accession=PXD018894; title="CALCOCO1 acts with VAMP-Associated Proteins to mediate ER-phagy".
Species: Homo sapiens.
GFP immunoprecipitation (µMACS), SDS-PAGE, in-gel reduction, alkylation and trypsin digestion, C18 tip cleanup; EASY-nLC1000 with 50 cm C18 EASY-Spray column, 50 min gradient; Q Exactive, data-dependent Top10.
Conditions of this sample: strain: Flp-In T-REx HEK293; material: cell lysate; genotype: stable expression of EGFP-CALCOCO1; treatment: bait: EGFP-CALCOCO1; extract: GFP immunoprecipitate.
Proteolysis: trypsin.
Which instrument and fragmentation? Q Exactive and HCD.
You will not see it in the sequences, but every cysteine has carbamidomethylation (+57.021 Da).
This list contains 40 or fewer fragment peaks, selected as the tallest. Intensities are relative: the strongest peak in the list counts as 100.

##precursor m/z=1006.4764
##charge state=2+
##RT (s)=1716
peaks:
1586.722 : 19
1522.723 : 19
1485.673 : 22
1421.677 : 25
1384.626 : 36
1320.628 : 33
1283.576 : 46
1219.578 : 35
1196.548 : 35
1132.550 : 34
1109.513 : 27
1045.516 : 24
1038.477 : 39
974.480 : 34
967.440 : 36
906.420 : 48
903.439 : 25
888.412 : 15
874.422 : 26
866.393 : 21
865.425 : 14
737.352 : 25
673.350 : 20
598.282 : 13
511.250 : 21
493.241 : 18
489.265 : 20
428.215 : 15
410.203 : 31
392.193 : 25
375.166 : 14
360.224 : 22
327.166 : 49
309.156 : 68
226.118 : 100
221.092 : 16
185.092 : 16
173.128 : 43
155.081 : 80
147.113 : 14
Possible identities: {"TVPGATTTSSAATETM(ox)ENVK": "99%"}
PTMs: oxidation on M16 | Formula: C81H138N22O35S | Calculated mass: 2010.9416 Da | Backbone bonds with an ion: 14 of 19 | Taxon: Homo sapiens | Order taken from the database: T1-V2, P3-A5, T15-M16, N18-V19
Fragment annotation: y1 at 147.113; int PG at 155.081; a2 at 173.128; int PGA at 226.118; int PGAT at 327.166; y3 at 360.224; int PGATT at 428.215; y4 at 489.265; y6-CH4SO at 673.350; y6 at 737.352; y7 at 866.393; y18-CH4SO++ at 874.422; b10 at 903.439; y18++ at 906.420; y8 at 967.440; b11 at 974.480; y9 at 1038.477; b12 at 1045.516; y10 at 1109.513; y11-CH4SO at 1132.550; y11 at 1196.548; y12-CH4SO at 1219.578; y12 at 1283.576; y13-CH4SO at 1320.628; y13 at 1384.626; y14-CH4SO at 1421.677; y14 at 1485.673; y15-CH4SO at 1522.723; y15 at 1586.722